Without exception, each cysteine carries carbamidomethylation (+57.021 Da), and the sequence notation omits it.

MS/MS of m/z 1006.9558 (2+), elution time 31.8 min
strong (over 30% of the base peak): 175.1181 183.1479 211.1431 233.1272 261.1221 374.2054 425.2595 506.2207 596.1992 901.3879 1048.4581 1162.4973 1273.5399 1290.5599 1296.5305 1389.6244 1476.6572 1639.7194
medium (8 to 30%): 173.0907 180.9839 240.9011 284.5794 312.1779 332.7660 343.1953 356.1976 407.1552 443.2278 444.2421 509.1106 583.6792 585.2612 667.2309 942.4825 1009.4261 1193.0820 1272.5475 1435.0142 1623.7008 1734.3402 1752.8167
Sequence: YPIYSVQNFSCNDIHR
P(correct): 90%
Formula: C89H129N25O27S
Theoretical neutral mass: 2011.9210 Da
Explained intensity: 67%
Bonds covered: 11 of 15
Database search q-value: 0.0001
Neutral mass: 2011.897 Da
Stretches of unproven order: Y1-P2, S10-D13
Annotation: y1 175.12, int(PI-CO) 183.15, int(PI) 211.14, a2 233.13, b2 261.12, y2 312.18, b3-H2O 356.20, b3 374.21, y3 425.26, y7 901.39, y8 1048.46, y9 1162.50, y10-H2O 1272.55, y10-NH3 1273.54, y10 1290.56, y11 1389.62, y12 1476.66, y13 1639.72, y14 1752.82

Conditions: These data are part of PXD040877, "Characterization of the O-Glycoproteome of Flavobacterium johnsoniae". Sample origin: Flavobacterium johnsoniae UW101. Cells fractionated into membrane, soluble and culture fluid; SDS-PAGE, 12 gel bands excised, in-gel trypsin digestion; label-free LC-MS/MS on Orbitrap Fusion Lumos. Digestion of the proteins employed trypsin. Run on Orbitrap Fusion Lumos.